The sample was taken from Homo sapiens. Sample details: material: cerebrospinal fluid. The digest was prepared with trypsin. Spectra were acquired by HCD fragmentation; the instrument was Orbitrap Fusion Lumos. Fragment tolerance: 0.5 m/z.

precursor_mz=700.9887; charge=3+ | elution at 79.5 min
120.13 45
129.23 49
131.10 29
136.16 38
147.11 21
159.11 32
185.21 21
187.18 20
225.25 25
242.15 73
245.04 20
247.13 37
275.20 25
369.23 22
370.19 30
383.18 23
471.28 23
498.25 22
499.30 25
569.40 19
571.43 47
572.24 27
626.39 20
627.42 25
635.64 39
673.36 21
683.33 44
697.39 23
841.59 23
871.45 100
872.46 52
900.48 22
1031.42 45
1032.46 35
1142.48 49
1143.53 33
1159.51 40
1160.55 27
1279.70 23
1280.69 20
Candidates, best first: unassigned
Neutral mass: 2099.944 Da